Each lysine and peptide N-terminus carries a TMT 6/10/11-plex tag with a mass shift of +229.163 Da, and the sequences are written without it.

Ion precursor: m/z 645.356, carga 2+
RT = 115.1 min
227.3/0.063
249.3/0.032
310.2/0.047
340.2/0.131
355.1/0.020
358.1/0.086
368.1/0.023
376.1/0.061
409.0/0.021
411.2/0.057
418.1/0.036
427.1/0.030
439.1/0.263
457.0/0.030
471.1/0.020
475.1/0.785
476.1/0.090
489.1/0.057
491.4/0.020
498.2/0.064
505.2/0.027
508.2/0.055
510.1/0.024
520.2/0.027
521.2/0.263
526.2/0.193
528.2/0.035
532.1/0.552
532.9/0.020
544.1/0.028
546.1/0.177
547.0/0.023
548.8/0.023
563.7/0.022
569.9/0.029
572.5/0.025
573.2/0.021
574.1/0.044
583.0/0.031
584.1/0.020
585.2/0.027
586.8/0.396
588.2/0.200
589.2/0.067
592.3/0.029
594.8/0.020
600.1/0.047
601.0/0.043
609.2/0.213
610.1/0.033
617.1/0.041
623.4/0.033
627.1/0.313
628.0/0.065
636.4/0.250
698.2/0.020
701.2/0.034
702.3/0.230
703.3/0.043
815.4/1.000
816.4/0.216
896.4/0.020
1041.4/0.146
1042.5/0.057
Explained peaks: 457.0 (y4-H2O); 475.1 (y4); 476.1 (b2); 588.2 (y5); 589.2 (b3); 636.4 (p-H2O²⁺); 702.3 (b4); 703.3 (b4 iso1); 815.4 (b5); 816.4 (b5 iso1); 1041.4 (b7); 1042.5 (b7 iso1)
Peptide: DMIILPEMV (99%)
Modifications: only the fixed ones; Elemental formula: C55[13C]4H101N10[15N]O16S2; Theoretical neutral mass: 1288.6974 Da; Bonds covered: 5 of 8; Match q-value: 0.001; Protein: Small ribosomal subunit protein uS19 (RPS15, P62841); Position in protein: 82-90; Species: Homo sapiens; Termini: one end was not made by the enzyme

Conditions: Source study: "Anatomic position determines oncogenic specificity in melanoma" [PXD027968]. The sample comes from Homo sapiens. Sample details: strain: WM3918; material: melanoma cells; genotype: CRKL overexpression; extract: anti-V5 immunoprecipitation; multiplexed groups: V5-tagged CRKL bait (6 replicates) and untagged CRKL control (5 replicates). Proteins were digested with trypsin. The peptide ions were fragmented by CID; the mass spectrometer was Orbitrap Fusion Lumos. The fragment scans are low resolution (about ±0.5 m/z).